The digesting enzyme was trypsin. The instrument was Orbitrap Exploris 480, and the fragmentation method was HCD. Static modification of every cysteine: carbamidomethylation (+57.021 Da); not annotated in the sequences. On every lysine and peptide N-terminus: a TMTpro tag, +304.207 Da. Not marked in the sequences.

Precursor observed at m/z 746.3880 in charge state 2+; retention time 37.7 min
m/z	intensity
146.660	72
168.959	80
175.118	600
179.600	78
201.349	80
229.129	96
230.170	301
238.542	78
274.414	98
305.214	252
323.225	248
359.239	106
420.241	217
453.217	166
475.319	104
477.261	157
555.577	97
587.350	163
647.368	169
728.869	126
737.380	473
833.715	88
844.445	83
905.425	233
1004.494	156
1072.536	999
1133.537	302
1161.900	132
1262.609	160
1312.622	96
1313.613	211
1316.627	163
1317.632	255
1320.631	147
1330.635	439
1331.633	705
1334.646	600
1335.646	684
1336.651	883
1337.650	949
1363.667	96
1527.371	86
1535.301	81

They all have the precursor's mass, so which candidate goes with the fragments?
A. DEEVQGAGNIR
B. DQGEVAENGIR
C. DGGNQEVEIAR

The answer is C. b and y ions matched in the spectrum: 3 for A, 3 for B and 10 for C.

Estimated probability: 99%
Ion assignments: 1072.536 (y10), 175.118 (y1), 737.380 (prec-H2O++), 1133.537 (b8), 305.214 (whole tag), 905.425 (b6), 420.241 (b1), 587.350 (y5), 477.261 (b2), 1004.494 (b7), 359.239 (y3), 229.129 (y2-NH3), 844.445 (y7)